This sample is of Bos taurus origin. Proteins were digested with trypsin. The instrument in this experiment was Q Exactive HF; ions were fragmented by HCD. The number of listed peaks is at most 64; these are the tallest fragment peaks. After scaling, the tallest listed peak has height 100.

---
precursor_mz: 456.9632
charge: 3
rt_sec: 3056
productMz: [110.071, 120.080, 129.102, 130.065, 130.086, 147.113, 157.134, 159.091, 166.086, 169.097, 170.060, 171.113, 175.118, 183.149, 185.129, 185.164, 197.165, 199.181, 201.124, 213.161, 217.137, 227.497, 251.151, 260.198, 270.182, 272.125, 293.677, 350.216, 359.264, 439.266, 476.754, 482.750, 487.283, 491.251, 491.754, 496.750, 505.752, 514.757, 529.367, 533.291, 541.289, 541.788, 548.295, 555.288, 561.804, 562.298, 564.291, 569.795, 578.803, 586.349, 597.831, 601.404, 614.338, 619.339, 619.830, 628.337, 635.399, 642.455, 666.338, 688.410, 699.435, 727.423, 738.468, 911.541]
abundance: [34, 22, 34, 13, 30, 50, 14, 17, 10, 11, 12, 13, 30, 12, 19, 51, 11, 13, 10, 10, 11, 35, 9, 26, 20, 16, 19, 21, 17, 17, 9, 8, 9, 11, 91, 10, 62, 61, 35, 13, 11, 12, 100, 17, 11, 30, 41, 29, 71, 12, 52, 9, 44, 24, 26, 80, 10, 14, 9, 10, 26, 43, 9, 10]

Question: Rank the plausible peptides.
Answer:
1) VNRPFLIAVVLK (99%)

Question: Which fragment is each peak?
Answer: 120.080 Imm-F | 129.102 y1-H2O | 130.086 y1-NH3 | 147.113 y1 | 260.198 y2 | 359.264 y3 | 529.367 y5 | 614.338 b5 | 635.399 y11^2 | 642.455 y6 | 727.423 b6 | 911.541 b8

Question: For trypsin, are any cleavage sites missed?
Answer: The peptide contains none.

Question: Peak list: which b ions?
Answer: b5, b6 and b8.

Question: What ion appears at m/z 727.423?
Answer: Peak m/z 727.423 -> b6: the first 6 residues (VNRPFL), charge 1+.

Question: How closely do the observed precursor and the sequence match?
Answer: The theoretical m/z is 456.9624, which gives an error of +1.8 ppm.